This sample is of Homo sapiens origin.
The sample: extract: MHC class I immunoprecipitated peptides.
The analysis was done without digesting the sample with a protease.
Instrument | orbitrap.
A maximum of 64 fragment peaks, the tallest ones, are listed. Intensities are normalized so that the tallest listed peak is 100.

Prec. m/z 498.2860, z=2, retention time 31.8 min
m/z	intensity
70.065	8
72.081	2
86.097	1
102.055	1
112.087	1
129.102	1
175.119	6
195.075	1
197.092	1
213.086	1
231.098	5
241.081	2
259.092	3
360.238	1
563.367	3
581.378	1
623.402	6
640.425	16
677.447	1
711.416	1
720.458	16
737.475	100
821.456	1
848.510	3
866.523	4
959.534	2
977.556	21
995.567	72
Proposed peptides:
  EEPPIVRR (0.98)
Modifications: none; Formula: C43H74N14O13; Theoretical neutral mass: 994.5560 Da; Backbone bonds with an ion: 4 of 7; Protein: FERM domain-containing protein 4A (FRMD4A, Q9P2Q2); Species: Homo sapiens; Observed mass: 994.557 Da; Order not shown by the fragments: P4-R7
Explained peaks:
* 175.119 = y1
* 640.425 = y5
* 737.475 = y6
* 866.523 = y7
* 259.092 = b2
* 821.456 = b7
* 623.402 = y5-17
* 720.458 = y6-17
* 848.510 = y7-18
* 241.081 = b2-18
* 102.055 = a1
* 231.098 = a2
* 995.567 = p
* 563.367 = int(PPIVR)
* 70.065 = immonium P
* 72.081 = immonium V
* 86.097 = immonium L/I
* 112.087 = immonium R-17